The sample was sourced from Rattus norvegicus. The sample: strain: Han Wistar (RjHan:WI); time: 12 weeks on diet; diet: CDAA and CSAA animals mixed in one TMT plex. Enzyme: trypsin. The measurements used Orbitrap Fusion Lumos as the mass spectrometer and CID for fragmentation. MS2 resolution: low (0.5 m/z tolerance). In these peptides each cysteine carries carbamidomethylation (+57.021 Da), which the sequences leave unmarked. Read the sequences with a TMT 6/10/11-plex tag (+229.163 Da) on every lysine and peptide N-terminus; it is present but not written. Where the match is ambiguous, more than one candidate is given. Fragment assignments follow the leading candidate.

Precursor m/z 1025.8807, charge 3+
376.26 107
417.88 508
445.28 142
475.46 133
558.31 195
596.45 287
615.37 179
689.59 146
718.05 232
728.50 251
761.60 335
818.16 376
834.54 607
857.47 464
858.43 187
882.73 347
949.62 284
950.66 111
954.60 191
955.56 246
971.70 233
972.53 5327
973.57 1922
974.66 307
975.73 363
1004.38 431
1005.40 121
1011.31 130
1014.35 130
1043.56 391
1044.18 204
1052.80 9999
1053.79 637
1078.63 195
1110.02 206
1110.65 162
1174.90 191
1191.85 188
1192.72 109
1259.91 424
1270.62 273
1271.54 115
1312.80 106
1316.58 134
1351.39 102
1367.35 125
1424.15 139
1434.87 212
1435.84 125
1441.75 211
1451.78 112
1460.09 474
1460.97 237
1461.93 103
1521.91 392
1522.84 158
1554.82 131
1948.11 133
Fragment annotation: {"376.26": "y1+ +K", "834.54": "y3+ +TK", "417.88": "y3++", "949.62": "y4+ +D", "1078.63": "y5+ +E", "596.45": "y6++ +L", "1434.87": "y9+ +GGE", "718.05": "y9++", "1521.91": "y10+ +S", "761.60": "y10++", "818.16": "y11++ +I", "882.73": "y12++ +E", "975.73": "y14++ +GE", "1004.38": "y15++ +G", "1052.80": "y16++ +P", "1110.02": "y17++ +D", "1259.91": "y20++ +GLE", "445.28": "b2+ +NT", "558.31": "b3+ +L", "615.37": "b4+ +G", "728.50": "b5+ +L", "857.47": "b6+ +E", "972.53": "b7+ +D", "1441.75": "b12+", "1554.82": "b13+ +I", "1043.56": "y16-H2O++", "955.56": "b7-NH3+", "858.43": "b6+ isotope", "950.66": "y4+ isotope", "973.57": "b7+ isotope", "1435.84": "y9+ isotope", "1522.84": "y10+ isotope"}
Peptide call: NTLGLEDPGGEEISGGELEDTKK
Conf.: 0.99
Calculated monoisotopic mass: 3074.6228 Da; Precursor mass error: -0.8 ppm; Matched intensity: 84%; Observed mass: 3074.620 Da; Residues the ladder does not order: N1-T2, G10-E11, G15-E17, T21-K22